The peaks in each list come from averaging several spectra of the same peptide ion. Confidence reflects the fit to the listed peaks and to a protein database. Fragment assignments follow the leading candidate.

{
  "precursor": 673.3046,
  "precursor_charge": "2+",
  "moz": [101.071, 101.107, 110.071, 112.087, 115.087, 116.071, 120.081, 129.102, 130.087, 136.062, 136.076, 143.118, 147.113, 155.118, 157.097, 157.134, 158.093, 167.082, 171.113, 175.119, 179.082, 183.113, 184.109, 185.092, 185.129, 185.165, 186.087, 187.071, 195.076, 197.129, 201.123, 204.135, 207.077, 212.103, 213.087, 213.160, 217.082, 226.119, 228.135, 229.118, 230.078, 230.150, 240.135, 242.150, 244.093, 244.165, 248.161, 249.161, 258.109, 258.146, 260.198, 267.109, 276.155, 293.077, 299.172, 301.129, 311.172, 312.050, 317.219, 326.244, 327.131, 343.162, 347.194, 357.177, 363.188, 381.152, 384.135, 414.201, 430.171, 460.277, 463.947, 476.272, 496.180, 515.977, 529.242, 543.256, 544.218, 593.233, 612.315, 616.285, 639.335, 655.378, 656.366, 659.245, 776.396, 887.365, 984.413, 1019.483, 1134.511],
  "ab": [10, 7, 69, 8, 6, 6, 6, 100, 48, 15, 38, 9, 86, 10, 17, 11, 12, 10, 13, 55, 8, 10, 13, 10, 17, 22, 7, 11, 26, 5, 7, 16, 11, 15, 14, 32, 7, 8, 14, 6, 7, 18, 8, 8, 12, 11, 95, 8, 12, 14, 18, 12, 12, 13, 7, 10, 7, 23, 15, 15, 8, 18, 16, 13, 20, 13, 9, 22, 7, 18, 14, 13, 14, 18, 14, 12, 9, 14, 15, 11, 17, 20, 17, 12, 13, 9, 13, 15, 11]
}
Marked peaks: K immonium at 101.11, H immonium at 110.07, y1-H2O at 129.10, y1-NH3 at 130.09, Y immonium at 136.08, y1 at 147.11, a2 at 184.11, b2-NH3 at 195.08, b2 at 212.10, y2-H2O at 230.15, y2 at 248.16, y2 M+1 at 249.16, b3 at 327.13, y3 at 363.19, NEH internal at 381.15, EHY internal at 430.17, y4 at 476.27, N[Deamidated]NEH internal at 496.18, HYLD internal at 529.24, EHYL internal at 543.26, NEHY internal at 544.22, PN[Deamidated]NEH internal at 593.23, y10²⁺ at 616.29, y5 at 639.34, y6 at 776.40, y8 at 1019.48, y9 at 1134.51
Proposed peptides:
- NPN[Deamidated]NEHYLDTK (confidence 0.98)
Formula: C57H84N16O22
Calculated mass: 1344.5946 Da
Backbone bonds with an ion: 9 of 10
Protein's organism: Escherichia coli

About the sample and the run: Taxonomy: Escherichia coli. The method of fragmentation was HCD.